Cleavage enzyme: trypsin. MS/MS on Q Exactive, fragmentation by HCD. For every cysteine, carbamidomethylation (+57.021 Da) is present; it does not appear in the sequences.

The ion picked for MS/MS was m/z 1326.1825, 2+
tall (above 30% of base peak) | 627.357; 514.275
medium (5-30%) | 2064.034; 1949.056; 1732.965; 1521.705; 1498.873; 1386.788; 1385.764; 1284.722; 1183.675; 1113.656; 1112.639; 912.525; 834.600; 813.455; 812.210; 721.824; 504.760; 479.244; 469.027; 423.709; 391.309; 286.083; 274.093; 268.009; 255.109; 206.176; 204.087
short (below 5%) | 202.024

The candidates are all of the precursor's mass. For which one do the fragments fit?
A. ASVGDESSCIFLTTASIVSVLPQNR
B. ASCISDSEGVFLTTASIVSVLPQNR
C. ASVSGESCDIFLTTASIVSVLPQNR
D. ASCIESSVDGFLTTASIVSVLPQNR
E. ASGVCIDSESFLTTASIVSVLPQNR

ASGVCIDSESFLTTASIVSVLPQNR, labeled E.

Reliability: 0.99
Marked peaks:
ion	m/z
y4	514.275
y5	627.357
y7	813.455
y8	912.525
y10	1112.639
y11	1183.675
y12	1284.722
y13	1385.764
y14	1498.873
y16	1732.965
y18	1949.056
y19	2064.034
b15-H2O	1521.705